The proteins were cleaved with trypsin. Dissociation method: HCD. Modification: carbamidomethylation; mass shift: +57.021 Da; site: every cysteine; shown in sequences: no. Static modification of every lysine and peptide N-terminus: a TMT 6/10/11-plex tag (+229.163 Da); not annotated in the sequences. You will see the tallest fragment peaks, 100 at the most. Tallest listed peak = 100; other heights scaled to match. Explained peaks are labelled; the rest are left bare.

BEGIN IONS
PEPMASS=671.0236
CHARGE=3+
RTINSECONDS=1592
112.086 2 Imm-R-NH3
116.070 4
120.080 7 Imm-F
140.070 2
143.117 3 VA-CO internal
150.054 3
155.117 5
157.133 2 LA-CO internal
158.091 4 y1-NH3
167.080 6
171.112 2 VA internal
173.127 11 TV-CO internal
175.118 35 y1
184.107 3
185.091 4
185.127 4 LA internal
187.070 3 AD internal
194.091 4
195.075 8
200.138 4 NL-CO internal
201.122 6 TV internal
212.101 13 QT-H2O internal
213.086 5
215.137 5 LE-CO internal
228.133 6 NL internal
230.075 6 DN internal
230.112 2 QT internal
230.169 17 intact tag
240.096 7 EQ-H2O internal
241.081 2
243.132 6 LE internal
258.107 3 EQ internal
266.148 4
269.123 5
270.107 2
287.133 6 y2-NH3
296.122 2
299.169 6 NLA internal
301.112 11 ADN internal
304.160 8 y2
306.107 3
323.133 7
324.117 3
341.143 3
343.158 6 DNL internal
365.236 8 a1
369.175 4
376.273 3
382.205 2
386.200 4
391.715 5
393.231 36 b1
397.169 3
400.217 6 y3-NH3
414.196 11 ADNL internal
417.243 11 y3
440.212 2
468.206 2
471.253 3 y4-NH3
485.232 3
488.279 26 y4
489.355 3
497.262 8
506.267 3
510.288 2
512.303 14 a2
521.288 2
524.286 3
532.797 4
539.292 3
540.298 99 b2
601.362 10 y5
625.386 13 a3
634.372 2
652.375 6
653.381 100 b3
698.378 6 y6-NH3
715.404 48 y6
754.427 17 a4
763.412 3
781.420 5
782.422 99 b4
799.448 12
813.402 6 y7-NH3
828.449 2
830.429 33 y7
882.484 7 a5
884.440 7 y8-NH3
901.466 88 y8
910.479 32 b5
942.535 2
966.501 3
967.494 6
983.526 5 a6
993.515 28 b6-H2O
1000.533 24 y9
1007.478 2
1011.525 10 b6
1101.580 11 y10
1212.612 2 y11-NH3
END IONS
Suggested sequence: YFLEQTVADNLALER
Est. probability: 0.99
Calculated monoisotopic mass: 2010.0625 Da; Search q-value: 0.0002; Neutral mass: 2010.049 Da; Order not shown by the fragments: none